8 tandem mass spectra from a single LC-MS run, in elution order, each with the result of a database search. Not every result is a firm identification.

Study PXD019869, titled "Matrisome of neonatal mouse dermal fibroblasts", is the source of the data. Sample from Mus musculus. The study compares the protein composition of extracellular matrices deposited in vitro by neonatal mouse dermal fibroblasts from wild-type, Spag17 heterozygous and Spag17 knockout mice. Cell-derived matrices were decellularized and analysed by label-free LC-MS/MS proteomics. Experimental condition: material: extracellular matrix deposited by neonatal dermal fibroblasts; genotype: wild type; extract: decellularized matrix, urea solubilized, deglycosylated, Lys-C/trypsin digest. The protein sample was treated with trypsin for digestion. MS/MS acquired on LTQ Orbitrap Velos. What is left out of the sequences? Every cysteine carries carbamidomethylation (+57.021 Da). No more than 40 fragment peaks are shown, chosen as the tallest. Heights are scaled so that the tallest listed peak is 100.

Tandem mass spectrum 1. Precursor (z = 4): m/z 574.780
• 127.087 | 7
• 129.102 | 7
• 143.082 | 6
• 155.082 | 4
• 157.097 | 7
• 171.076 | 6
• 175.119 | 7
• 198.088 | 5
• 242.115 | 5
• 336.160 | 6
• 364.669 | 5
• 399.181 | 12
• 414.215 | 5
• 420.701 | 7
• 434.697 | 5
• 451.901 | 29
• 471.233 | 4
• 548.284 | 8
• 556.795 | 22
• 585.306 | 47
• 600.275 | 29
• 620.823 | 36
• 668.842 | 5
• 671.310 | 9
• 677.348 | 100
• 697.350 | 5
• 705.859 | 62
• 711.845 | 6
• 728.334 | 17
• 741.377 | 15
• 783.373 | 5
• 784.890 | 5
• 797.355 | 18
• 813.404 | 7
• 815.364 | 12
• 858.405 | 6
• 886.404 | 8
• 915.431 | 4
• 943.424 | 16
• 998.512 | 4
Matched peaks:
y1 +R	175.119
y11²⁺	556.795
y12²⁺ +G	585.306
y13²⁺ +A	620.823
y14²⁺ +P[Oxidation]	677.348
y14³⁺	451.901
y15²⁺ +G	705.859
y16²⁺ +A	741.377
y17²⁺ +S	784.890
y18²⁺ +G	813.404
b5	471.233
b6 +E	600.275
b7 +A	671.310
b7²⁺	336.160
b8 +G	728.334
b8²⁺	364.669
b9 +S	815.364
b10 +A	886.404
b11 +G	943.424
y10-NH3	998.512
y11-NH3²⁺	548.284
y15-NH3²⁺	697.350
b9-H2O	797.355
b9-H2O²⁺	399.181
b10-H2O²⁺	434.697
a10	858.405
a11	915.431
int(GP-CO)	127.087
int(P[Oxidation]G-CO)	143.082
int(GP)	155.082
int(P[Oxidation]G)	171.076
int(AGP[Oxidation])	242.115
Top hit: RGSP[Oxidation]GEAGSAGP[Oxidation]AGPP[Oxidation]GLRGSP[Oxidation]GSR
Posterior probability: 65%
Could also be: another sequence or form, probability 35%
Precursor neutral mass: 2295.091 Da

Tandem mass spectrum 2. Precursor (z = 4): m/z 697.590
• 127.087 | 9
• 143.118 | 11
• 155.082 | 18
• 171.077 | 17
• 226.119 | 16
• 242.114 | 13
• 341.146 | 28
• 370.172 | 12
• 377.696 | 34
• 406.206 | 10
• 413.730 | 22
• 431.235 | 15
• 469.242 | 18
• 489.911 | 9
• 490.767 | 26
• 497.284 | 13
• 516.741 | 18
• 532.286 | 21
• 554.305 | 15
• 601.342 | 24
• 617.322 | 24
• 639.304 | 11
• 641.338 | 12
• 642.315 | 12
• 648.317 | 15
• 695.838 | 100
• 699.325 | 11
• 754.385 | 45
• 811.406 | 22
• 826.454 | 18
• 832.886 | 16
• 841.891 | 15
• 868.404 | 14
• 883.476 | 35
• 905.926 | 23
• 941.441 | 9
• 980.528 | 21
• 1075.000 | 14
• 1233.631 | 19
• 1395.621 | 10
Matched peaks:
y5	497.284
y6 +G	554.305
y7 +S	641.338
y8 +P[Oxidation]	754.385
y8²⁺	377.696
y9 +G	811.406
y9²⁺	406.206
y19²⁺	841.891
y21²⁺ +GA	905.926
y22²⁺ +A	941.441
y25²⁺ +P[Oxidation]GP	1075.000
y19-H2O²⁺	832.886
y20-H2O²⁺	868.404
a2	143.118
int(GPA)	226.119
int(P[Oxidation]GA)	242.114
int(P[Oxidation]GAVGA)	469.242
Top hit: GIP[Oxidation]GAVGAP[Oxidation]GPAGASGDRGEAGAAGP[Oxidation]SGPAGPR
Posterior probability: 30%
Could also be: another sequence or form, probability 70%
Precursor neutral mass: 2786.331 Da

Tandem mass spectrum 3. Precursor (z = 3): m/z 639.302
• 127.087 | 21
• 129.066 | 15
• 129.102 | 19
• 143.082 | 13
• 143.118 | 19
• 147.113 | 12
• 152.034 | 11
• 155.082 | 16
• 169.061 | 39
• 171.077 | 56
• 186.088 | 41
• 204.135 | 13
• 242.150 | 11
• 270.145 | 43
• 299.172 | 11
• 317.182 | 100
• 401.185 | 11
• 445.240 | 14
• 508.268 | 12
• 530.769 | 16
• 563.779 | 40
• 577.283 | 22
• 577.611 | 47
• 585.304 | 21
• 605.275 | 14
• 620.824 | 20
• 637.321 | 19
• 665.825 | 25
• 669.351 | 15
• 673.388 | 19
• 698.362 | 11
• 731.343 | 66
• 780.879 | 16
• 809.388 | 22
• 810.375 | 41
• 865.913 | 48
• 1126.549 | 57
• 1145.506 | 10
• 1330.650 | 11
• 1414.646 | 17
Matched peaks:
y1 +K	147.113
y2 +G	204.135
y3 +P[Oxidation]	317.182
y5 +GA	445.240
y12	1126.549
y12²⁺	563.779
y14 +GF	1330.650
y14²⁺	665.825
y16²⁺ +VM	780.879
y17²⁺ +G	809.388
y18²⁺ +P[Oxidation]	865.913
y18³⁺	577.611
b2 +GQ	186.088
y1-H2O	129.102
y3-H2O	299.172
b2-NH3	169.061
int(GP-CO)	127.087
int(GA)	129.066
int(P[Oxidation]G-CO)	143.082
int(GP)	155.082
int(P[Oxidation]G)	171.077
int(P[Oxidation]GV)	270.145
int(P[Oxidation]GVM)	401.185
int(P[Oxidation]GVMGF)	605.275
Top hit: GQP[Oxidation]GVMGFP[Oxidation]GPKGNDGAP[Oxidation]GK
Posterior probability: 70%
Could also be: another sequence or form, probability 30%
Precursor neutral mass: 1914.884 Da

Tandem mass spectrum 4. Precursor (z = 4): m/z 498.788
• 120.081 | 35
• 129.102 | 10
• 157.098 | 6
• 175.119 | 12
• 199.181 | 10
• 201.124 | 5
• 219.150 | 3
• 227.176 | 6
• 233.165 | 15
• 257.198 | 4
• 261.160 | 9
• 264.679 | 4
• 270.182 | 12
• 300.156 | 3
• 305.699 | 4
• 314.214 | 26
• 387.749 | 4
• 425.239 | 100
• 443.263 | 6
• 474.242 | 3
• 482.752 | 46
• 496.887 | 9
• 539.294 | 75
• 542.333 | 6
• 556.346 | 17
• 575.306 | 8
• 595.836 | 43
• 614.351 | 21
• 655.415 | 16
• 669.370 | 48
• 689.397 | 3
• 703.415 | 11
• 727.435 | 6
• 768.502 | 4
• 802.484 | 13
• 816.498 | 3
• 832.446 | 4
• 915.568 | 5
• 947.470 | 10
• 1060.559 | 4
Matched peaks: -
Top hit: no peptide assigned
Precursor neutral mass: 1991.123 Da

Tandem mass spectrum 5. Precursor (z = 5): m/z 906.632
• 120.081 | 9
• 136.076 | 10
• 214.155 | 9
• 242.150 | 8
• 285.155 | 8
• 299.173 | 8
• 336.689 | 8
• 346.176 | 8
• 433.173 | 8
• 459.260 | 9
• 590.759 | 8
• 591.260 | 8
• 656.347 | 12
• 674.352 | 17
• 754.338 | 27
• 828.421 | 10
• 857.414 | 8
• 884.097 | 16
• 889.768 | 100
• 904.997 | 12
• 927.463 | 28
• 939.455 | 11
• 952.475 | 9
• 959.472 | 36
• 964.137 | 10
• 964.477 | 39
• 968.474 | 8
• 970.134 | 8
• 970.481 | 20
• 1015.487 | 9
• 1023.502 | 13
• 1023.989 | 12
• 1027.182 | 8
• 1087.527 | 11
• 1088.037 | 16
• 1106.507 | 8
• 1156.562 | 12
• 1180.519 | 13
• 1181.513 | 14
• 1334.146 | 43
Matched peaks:
y5²⁺	336.689
y16²⁺	959.472
y17²⁺ +Q	1023.502
y18²⁺ +Q	1087.527
y22³⁺	857.414
y23²⁺ +P	1334.146
y23³⁺	889.768
y24³⁺ +L	927.463
b3 +TPF	346.176
b4 +I	459.260
b6 +TN	674.352
b8 +PG	828.421
b10 +YD	1106.507
b6-H2O	656.347
int(IQ-CO)	214.155
int(IQ)	242.150
int(VGQ)	285.155
int(GIQ)	299.173
int(PGYD)	433.173
imm(F)	120.081
imm(Y)	136.076
y18²⁺+i	1088.037
Top hit: TPFITNPGYDTEN[Deamidated]GIQLPGTTHQQPSVGQQMIFEEHGFRR
Posterior probability: 50%
Could also be: TPFITNPGYDTENGIQLPGTTHQQPSVGQQMIFEEHGFRR selected as M+1, probability 25%; TPFITNPGYDTENGIQ[Deamidated]LPGTTHQQPSVGQQMIFEEHGFRR, probability 10%; another sequence or form, probability 15%
Precursor neutral mass: 4528.124 Da

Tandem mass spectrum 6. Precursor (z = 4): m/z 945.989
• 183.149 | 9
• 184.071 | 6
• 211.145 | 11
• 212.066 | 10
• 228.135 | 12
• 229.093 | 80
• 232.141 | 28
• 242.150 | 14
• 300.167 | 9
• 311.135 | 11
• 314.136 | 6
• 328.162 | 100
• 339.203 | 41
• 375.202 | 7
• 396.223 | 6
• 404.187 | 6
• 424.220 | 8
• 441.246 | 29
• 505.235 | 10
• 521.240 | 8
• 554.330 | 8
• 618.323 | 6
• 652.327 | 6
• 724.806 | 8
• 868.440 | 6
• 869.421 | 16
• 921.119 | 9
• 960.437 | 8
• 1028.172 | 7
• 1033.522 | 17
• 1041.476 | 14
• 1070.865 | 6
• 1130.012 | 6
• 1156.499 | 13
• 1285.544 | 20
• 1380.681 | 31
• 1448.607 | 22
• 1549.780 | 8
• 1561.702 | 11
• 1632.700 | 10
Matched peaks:
y2 +GR	232.141
y4 +GN[Deamidated]	404.187
y5 +T	505.235
y6 +L	618.323
y9 +GGH	869.421
y11 +GD	1041.476
y11²⁺	521.240
y12 +D	1156.499
y13 +E	1285.544
y14 +Y	1448.607
y14²⁺	724.806
y15 +I	1561.702
y26²⁺	1380.681
y29²⁺ +PLQ	1549.780
y29³⁺	1033.522
b2 +NN	229.093
b3 +V	328.162
b4 +I	441.246
b5 +L	554.330
b2-NH3	212.066
b3-NH3	311.135
b4-NH3	424.220
a3	300.167
int(PL-CO)	183.149
int(PL)	211.145
int(LQ)	242.150
int(PDT)	314.136
int(LQP)	339.203
int(PLQPDT)	652.327
Top hit: NNVILQPLQPDTPYKITVIAIYEDGDGGHLTGN[Deamidated]GR selected as M+1
Posterior probability: 90%
Could also be: none close
Share of listed intensity explained: 87%; Precursor neutral mass: 3779.927 Da (M+1 peak); Order not shown by the fragments: P7-Q9, P10-A20, G25-D26, G27-H29, G32-N33, G34-R35

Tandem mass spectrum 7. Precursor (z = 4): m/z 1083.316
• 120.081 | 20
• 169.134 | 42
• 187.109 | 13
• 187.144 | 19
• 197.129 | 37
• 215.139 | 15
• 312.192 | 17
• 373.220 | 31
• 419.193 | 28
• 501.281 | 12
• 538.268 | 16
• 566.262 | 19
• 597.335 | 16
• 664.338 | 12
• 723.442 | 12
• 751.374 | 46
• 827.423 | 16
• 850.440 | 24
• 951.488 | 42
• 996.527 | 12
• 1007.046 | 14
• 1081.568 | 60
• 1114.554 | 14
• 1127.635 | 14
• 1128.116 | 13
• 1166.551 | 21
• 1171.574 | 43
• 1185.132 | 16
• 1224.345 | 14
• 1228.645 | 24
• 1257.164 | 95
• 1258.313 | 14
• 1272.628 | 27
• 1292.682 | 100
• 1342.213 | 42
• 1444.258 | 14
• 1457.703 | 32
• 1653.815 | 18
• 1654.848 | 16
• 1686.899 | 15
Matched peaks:
y3 +PTR	373.220
y4 +Q	501.281
y5 +Y	664.338
y6 +S	751.374
y7 +V	850.440
y8 +T	951.488
y9 +Y	1114.554
y10 +G	1171.574
y11 +T	1272.628
y14 +GGA	1457.703
y16 +PV	1653.815
y16²⁺	827.423
b2 +TL	215.139
b3 +P	312.192
b2-H2O	197.129
a2	187.144
Top hit: TLPVPVVSLNIYDVGPTTMHVQWQPVGGATGYTVSYQPTR selected as M+1
Posterior probability: 80%
Could also be: TLPVPVVSLN[Deamidated]IYDVGPTTMHVQWQPVGGATGYTVSYQPTR, probability 5%; another sequence or form, probability 15%
Deamidation and a 13C precursor both add about 1 Da.
Precursor neutral mass: 4329.235 Da (M+1 peak)

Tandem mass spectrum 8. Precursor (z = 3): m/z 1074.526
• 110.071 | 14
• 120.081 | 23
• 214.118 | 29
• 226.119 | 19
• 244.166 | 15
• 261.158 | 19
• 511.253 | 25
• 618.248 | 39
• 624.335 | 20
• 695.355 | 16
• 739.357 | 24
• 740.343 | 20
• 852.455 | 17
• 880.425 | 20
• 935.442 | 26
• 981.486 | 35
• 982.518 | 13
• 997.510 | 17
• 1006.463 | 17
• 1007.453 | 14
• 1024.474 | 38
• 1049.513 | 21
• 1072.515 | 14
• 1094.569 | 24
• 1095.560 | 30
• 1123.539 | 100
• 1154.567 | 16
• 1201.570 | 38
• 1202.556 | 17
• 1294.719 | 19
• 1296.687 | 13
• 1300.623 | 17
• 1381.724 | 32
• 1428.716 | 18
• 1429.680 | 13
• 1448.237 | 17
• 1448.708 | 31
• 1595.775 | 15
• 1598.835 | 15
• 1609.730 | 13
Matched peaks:
y6	740.343
y10	1201.570
y12 +Q[Deamidated]V	1429.680
b2 +FI	261.158
b9	997.510
imm(F)	120.081
Top hit: FIFNTVGAFDEVNPAGIQ[Deamidated]VSFVQYSDEVK
Posterior probability: 25%
Could also be: FIFNTVGAFDEVN[Deamidated]PAGIQVSFVQYSDEVK, probability 20%; FIFNTVGAFDEVNPAGIQVSFVQYSDEVK selected as M+1, probability 5%; FIFN[Deamidated]TVGAFDEVNPAGIQVSFVQYSDEVK, probability 5%; another sequence or form, probability 45%
Deamidation and a 13C precursor both add about 1 Da.
Precursor neutral mass: 3220.556 Da